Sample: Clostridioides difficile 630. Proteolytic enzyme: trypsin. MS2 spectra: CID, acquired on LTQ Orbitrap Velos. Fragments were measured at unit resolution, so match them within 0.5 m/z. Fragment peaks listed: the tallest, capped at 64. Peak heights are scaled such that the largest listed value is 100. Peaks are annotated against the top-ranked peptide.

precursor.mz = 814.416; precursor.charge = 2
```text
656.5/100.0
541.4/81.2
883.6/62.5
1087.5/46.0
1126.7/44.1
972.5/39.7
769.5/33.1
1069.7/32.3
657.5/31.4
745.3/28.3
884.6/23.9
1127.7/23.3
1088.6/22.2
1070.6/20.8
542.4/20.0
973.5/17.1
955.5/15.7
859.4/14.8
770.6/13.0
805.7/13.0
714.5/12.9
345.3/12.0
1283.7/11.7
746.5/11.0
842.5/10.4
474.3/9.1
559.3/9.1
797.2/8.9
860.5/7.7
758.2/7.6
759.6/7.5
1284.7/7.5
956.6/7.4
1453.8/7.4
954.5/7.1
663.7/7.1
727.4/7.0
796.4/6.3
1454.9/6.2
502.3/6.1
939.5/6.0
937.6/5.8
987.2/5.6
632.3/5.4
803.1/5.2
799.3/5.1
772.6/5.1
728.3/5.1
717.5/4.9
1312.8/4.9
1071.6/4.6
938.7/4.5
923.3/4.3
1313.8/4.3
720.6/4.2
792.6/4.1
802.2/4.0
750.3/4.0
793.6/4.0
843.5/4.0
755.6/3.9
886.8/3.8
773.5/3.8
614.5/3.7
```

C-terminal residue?
Arginine, R.

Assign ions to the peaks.
y3 +GLR = 345.3, y5 +PV = 541.4, y6 +D = 656.5, y7 +I = 769.5, y8 +N = 883.6, y9 +W = 1069.7, y10 +G = 1126.7, y11 +W = 1312.8, y12^2 +D = 714.5, b4 = 502.3, b5 +G = 559.3, b6 +W = 745.3, b7 +N = 859.4, b8 +I = 972.5, b9 +D = 1087.5, b11 +PV = 1283.7, b13 +GL = 1453.8, b6-H2O = 727.4, b7-NH3 = 842.5, b8-H2O = 954.5, b8-NH3 = 955.5, a4 = 474.3, a6 = 717.5, precursor-H2O^2 = 805.7, y5 iso1 = 542.4, y6 iso1 = 657.5, y7 iso1 = 770.6, b7-NH3 iso1 = 843.5, b7 iso1 = 860.5, y8 iso1 = 884.6, b8-NH3 iso1 = 956.6, b8 iso1 = 973.5, y9 iso1 = 1070.6, b9 iso1 = 1088.6, y10 iso1 = 1127.7, b11 iso1 = 1284.7, y11 iso1 = 1313.8, b13 iso1 = 1454.9

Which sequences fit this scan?
ISDWGWNIDPVGLR (prob. 99%)

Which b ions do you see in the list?
b4, b5, b6, b7, b8, b9, b11 and b13.